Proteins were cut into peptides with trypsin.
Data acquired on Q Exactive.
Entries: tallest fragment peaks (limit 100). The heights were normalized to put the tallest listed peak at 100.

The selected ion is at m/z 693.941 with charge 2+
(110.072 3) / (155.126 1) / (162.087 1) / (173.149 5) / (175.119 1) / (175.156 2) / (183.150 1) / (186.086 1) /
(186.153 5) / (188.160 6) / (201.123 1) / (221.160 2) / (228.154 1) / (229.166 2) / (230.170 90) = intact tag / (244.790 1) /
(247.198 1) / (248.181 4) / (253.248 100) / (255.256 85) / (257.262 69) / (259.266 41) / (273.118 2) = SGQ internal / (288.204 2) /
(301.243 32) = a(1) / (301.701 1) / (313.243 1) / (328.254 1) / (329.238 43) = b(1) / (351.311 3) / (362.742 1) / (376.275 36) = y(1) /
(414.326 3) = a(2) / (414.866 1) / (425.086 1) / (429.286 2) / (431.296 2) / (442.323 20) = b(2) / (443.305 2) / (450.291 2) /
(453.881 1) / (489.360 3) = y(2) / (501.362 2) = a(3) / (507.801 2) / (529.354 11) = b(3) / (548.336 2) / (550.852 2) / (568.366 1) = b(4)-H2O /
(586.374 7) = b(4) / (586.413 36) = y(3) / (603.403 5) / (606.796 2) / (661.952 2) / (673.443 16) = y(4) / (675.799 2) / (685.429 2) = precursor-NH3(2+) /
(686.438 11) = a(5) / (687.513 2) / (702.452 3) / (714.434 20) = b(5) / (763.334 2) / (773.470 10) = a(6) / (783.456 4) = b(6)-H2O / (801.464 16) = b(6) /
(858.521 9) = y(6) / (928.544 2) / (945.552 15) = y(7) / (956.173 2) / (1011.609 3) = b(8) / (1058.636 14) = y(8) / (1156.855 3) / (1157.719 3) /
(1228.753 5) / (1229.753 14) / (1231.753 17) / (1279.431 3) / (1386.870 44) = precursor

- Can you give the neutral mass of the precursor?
  M = (m/z − 1.00728) × 2 = 1385.867 Da.

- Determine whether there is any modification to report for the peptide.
  Yes. Modification list: a TMT 6/10/11-plex tag on the N-terminus and a TMT 6/10/11-plex tag on K9.

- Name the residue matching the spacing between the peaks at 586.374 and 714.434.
  Observed 128.060, residue mass 128.059, matched to glutamine (Q).

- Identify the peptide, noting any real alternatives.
  - (+229.16)-VISGQSPLK(+229.16) | 99%

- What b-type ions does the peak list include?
  b1, b2, b3, b4, b5, b6 and b8.

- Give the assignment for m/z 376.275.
  Peak at m/z 376.275, assigned y(1): the last residue (K), charge 1+.

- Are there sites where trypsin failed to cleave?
  Zero.